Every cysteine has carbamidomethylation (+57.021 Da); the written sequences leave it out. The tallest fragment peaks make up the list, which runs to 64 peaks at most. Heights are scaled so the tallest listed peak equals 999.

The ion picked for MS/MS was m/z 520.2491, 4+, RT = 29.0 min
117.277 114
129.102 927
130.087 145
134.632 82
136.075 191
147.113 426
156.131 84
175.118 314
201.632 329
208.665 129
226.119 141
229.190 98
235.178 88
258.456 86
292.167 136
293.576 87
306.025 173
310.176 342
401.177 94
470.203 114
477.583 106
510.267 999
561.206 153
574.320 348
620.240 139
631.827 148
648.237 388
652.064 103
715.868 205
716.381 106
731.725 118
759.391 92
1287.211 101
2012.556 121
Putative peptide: REDCSPADKPYIDEARR 99%
Molecular formula: C85H136N28O31S; Calculated monoisotopic mass: 2076.9647 Da; Mass error: +1.2 ppm; Explained intensity: 49%; Cleavages seen: 8 of 16; Organism: Homo sapiens; Residues the ladder does not order: R1-D3, P6-A7, P10-E14, A15-R16
Interpreted peaks: 175.118 (y1) | 201.632 (y3++) | 510.267 (y8++) | 574.320 (y9++) | 631.827 (y10++) | 715.868 (y12++) | 477.583 (y12+++) | 759.391 (y13++) | 401.177 (b3) | 561.206 (b4) | 648.237 (b5) | 620.240 (a5) | 136.075 (immonium Y)

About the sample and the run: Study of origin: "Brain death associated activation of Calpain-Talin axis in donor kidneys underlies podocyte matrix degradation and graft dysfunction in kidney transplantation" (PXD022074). Species sampled: Homo sapiens. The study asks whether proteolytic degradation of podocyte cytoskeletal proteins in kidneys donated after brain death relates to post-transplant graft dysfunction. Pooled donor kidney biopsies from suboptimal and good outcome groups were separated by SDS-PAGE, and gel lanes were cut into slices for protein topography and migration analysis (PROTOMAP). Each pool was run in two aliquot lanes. Recorded for this sample: run type: fraction series; material: kidney cortex biopsy, pooled; fraction: gel slice 18. Cleavage enzyme: trypsin. The instrument in this experiment was Q Exactive HF.